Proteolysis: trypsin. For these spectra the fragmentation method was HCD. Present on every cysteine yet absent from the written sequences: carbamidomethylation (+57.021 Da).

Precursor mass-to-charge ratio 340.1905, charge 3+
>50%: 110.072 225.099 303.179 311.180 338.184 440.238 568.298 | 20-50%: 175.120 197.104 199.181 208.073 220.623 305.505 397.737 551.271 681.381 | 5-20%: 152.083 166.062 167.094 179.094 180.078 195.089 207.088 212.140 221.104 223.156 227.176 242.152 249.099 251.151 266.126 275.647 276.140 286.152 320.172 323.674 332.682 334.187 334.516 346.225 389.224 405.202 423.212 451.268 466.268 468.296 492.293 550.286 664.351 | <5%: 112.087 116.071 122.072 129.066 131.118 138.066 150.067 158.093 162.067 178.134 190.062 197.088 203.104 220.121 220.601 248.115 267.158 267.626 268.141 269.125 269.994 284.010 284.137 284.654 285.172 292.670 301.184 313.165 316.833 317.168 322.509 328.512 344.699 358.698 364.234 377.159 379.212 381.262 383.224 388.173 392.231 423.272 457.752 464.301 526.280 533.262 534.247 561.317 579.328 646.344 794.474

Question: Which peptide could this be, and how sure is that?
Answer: SHLLQHQR
Certainty: probable, 90%
Alternatives: SHLIQHQR (unlikely, 10%)

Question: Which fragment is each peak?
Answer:
imm(H)	110.072
imm(R-17)	112.087
y1-17	158.093
y1	175.120
a2	197.104
internal LL-28	199.181
b2-18	207.088
y3^2+	220.623
internal HL-28	223.156
b2	225.099
internal LL	227.176
internal LQ	242.152
internal HL	251.151
internal QH	266.126
y4-17^2+	276.140
y4^2+	284.654
y2-17	286.152
y2	303.179
y7^3+	311.180
b3-18	320.172
y5-17^2+	332.682
precursor-18^3+	334.187
precursor-17^3+	334.516
b3	338.184
b6^2+	358.698
internal HLL	364.234
internal LQH	379.212
y6-17^2+	389.224
y6^2+	397.737
y3-17	423.212
a4	423.272
y3	440.238
b4	451.268
y7-17^2+	457.752
y7^2+	466.268
internal HLLQ	492.293
y4-18	550.286
y4-17	551.271
b5-18	561.317
y4	568.298
b5	579.328
y5-17	664.351
y5	681.381
y6	794.474